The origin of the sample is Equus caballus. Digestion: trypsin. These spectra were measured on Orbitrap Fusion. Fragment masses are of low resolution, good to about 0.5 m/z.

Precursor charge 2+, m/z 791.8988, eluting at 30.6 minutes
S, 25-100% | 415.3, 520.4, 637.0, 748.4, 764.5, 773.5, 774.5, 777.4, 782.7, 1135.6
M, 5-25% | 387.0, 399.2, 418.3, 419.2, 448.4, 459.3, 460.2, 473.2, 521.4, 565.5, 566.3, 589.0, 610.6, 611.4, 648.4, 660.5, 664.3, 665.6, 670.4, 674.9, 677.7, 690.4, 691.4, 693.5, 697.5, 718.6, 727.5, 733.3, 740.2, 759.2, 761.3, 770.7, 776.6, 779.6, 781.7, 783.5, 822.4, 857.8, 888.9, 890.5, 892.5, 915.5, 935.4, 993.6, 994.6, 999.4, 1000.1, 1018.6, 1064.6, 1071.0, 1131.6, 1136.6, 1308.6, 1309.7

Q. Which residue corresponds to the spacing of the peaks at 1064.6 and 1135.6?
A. The residue matching the gap of 71.0 is alanine (A), residue mass 71.0.

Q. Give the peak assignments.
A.
| m/z | ion |
|---|---|
| 565.5 | y5 |
| 693.5 | y6 |
| 822.4 | y7 |
| 935.4 | y8 |
| 1064.6 | y9 |
| 1135.6 | y10 |
| 637.0 | y11++ |
| 718.6 | y12++ |
| 448.4 | b3 |
| 648.4 | b5 |
| 761.3 | b6 |
| 890.5 | b7 |
| 1018.6 | b8 |
| 1131.6 | b9 |
| 1136.6 | y10 iso1 |

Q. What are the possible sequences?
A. FYHAELEQLSFAK (secure, 99%)

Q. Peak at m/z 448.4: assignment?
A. The m/z 448.4 peak is b3, meaning the first 3 residues (FYH), charge 1+.